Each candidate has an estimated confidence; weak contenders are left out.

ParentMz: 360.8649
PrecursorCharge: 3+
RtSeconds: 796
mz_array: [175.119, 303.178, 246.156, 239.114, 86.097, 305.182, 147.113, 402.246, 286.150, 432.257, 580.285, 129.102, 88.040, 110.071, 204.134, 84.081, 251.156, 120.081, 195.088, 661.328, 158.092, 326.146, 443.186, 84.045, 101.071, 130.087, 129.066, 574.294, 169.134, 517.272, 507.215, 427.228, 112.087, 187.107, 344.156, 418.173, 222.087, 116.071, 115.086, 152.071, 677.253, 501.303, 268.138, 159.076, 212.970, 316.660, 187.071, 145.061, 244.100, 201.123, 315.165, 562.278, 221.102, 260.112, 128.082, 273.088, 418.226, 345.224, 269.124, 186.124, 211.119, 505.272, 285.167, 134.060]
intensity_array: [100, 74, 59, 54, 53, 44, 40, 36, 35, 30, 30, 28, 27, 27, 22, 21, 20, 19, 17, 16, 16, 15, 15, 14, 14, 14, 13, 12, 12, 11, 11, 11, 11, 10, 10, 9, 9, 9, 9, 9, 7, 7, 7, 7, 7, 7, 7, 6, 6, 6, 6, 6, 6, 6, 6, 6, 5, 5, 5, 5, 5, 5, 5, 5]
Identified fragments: 147.11 y1, 204.13 y2, 305.18 y3, 501.30 y5, 251.16 y5^2, 427.23 y8^2, 505.27 y10^2, 129.07 b2, 580.29 b6, 129.10 y1-H2O, 130.09 y1-NH3, 186.12 y2-H2O, 187.11 y2-NH3, 418.23 y8-H2O^2, 562.28 b6-H2O, 101.07 a2, 84.08 imm K-NH3, 110.07 imm H
Ranked matches:
- AGVHTNPVTGK [near certain]
Modifications: none; Matched intensity: 28%; Bonds covered: 7 of 10; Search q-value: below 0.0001; Protein match: Thioredoxin reductase 2, mitochondrial (TXNRD2, Q9N2I8); Taxon: Bos taurus; Precursor neutral mass: 1079.573 Da; Residues the ladder does not order: H4-N6, P7-V8

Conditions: The sample originates from Bos taurus. Sample details: strain: German Holstein; material: kidney cortex and medulla; medium: total mixed ration, 15% crude protein. Proteolysis was carried out with trypsin. Analysis was carried out on Q Exactive HF.